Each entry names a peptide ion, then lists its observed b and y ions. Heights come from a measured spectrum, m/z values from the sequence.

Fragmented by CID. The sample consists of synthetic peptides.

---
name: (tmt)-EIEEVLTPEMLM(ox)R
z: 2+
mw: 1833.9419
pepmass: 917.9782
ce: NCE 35
mass: [359.213,472.297,566.279,601.339,730.382,792.374,829.450,893.422,942.535,1006.506,1043.582,1105.574,1234.617,1269.678,1363.660,1476.744]
rel: [200,200,200,400,599,400,999,400,999,400,999,200,400,400,200,200]
annotation: ["b1","b2","y4","b3","b4","y6","b5","y7","b6","y8","b7","y9","y10","b9","y11","y12"]

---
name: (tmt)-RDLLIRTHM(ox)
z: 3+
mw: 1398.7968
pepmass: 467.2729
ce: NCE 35
mass: [166.053,251.153,404.160,450.260,617.883]
rel: [200,500,200,100,999]
annotation: ["y1","b2 2+","y3","y7 2+","b8 2+"]

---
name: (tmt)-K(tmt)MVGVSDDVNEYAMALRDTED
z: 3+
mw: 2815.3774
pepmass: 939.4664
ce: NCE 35
mass: [359.738,409.272,437.783,487.317,530.833,587.428,588.347,592.766,635.263,645.860,695.394,718.469,748.347,752.416,817.537,819.384,821.357,874.558,898.469,922.386,950.425,973.627,999.507,1000.431,1021.462,1035.026,1060.659,1091.568,1115.486,1169.619,1175.686,1184.525,1227.132,1277.656,1290.713,1313.568,1389.781,1427.611,1503.824,1526.679,1641.706,1756.733,1843.765]
rel: [40,90,90,90,50,70,500,20,100,999,220,30,150,400,739,310,30,50,450,40,150,60,140,60,270,180,10,40,20,60,30,220,40,40,50,70,50,110,20,90,70,10,10]
annotation: ["b2 2+","b3 2+","b4 2+","b5 2+","b6 2+","b1","b7 2+","y10 2+","y5","b8 2+","b9 2+","b2","y6","b10 2+","b3","y7","y14 2+","b4","b12 2+","y16 2+","y8","b5","b14 2+","y18 2+","y9","b15 2+","b6","b16 2+","y20 2+","b17 2+","b7","y10","b18 2+","b19 2+","b8","y11","b9","y12","b10","y13","y14","y15","y16"]

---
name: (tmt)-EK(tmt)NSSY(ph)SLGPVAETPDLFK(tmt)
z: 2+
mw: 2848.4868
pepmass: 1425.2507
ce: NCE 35
mass: [523.344,624.855,636.428,673.382,701.893,716.471,751.455,752.876,758.435,801.951,830.514,848.508,850.937,886.455,917.546,949.556,950.977,966.982,1001.500,1004.578,1010.497,1050.027,1067.519,1078.598,1107.540,1149.635,1164.082,1237.616,1246.148,1247.607,1248.704,1334.639,1345.756,1402.778,1447.723,1504.745,1515.862,1601.798,1602.894,1700.866,1771.903,1845.924,1900.946,1932.956]
rel: [190,10,909,20,20,110,70,20,20,30,330,979,50,70,140,679,320,90,60,130,80,100,180,490,80,939,210,270,260,350,290,70,999,839,430,370,280,30,290,410,200,90,529,70]
annotation: ["y2","y9 2+","y3","y10 2+","y11 2+","b2","y4","b9 2+","y12 2+","y13 2+","b3","y5","b11 2+","b12 2+","b4","y6","b13 2+","y15 2+","b14 2+","b5","y16 2+","b15 2+","y17 2+","y7","b16 2+","y8","b17 2+","b18 2+","y18 2+","b6","y9","b7","y10","y11","b8","b9","y12","b10","y13","b11","b12","y14","b13","y15"]

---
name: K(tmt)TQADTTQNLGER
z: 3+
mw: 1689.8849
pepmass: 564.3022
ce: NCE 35
mass: [175.119,230.160,304.162,329.708,358.688,361.183,387.221,409.212,437.745,459.313,474.267,488.269,517.249,552.768,587.371,588.310,609.320,616.797,658.409,665.862,667.321,694.373,716.369,758.894,773.435,817.416,874.483,918.464,1033.491,1104.528]
rel: [30,150,60,70,20,190,70,60,140,180,80,170,50,999,60,180,90,20,80,300,70,80,130,80,30,80,20,30,30,10]
annotation: ["y1","b2 2+","y2","b4 2+","y6 2+","y3","b5 2+","y7 2+","b6 2+","b2","y4","b7 2+","y9 2+","y10 2+","b3","y5","b9 2+","y11 2+","b4","b10 2+","y12 2+","b11 2+","y6","b12 2+","b5","y7","b6","y8","y9","y10"]

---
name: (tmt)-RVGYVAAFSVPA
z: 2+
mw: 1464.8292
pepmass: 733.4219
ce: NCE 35
mass: [438.269,473.787,547.321,590.837,591.314,640.372,688.898,705.424,804.493,875.530,946.567,1093.636,1180.668,1279.736]
rel: [11,34,157,427,550,999,34,34,22,22,45,34,56,337]
annotation: ["b6 2+","b7 2+","b8 2+","b9 2+","y6","b10 2+","b11 2+","b4","b5","b6","b7","b8","b9","b10"]

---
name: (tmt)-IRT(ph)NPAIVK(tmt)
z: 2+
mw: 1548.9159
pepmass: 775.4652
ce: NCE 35
mass: [330.236,343.254,376.276,397.710,435.784,475.344,481.755,499.355,538.297,587.831,588.428,604.342,659.465,756.518,794.412,870.561,962.502,1051.575,1075.586,1174.655,1207.676]
rel: [30,40,639,10,30,470,70,180,90,430,200,120,110,979,270,999,160,100,340,440,20]
annotation: ["y4 2+","b1","y1","b4 2+","y6 2+","y2","b6 2+","b2","b7 2+","b8 2+","y3","y8 2+","y4","y5","b4","y6","b6","y7","b7","b8","y8"]